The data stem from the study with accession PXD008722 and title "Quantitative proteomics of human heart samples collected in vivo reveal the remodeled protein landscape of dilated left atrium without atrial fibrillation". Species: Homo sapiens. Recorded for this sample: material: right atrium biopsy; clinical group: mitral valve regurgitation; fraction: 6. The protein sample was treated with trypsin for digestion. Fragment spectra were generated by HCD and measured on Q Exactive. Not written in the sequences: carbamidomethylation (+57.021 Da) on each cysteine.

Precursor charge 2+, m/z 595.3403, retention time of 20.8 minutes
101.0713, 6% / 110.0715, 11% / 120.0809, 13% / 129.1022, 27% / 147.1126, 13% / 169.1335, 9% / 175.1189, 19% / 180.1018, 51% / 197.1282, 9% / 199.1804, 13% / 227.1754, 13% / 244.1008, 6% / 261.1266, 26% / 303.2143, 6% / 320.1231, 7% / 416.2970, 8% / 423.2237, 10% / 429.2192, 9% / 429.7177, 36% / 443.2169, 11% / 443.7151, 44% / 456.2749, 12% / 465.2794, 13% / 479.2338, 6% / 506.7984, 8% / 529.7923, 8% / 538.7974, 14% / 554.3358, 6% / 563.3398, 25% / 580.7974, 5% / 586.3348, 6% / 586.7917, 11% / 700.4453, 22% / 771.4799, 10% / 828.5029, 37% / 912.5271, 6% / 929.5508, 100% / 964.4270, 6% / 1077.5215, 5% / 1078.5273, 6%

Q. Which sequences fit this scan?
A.
1. LM(ox)TGAGNILKR	99%

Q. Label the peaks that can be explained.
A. 175.1189 y1, 197.1282 b2-CH4SO, 199.1804 internal-IL-CO, 227.1754 internal-IL, 261.1266 b2, 303.2143 y2, 416.2970 y3, 456.2749 y9-H2O^2+, 465.2794 y9^2+, 506.7984 y10-CH4SO^2+, 529.7923 y10-H2O^2+, 538.7974 y10^2+, 563.3398 parent-CH4SO^2+, 586.3348 parent-H2O^2+, 700.4453 y6, 771.4799 y7, 828.5029 y8, 912.5271 y9-NH3, 929.5508 y9

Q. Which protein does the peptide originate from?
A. Sodium/calcium exchanger 1 (SLC8A1, P32418), residues 371 to 381.

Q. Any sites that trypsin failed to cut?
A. The chain stayed uncut after K10, which makes 1.

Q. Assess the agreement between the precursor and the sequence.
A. Error in ppm: +1.0 (calculated m/z 595.3397).

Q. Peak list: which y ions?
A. y1, y2, y3, y6, y7, y8, y9 and y10.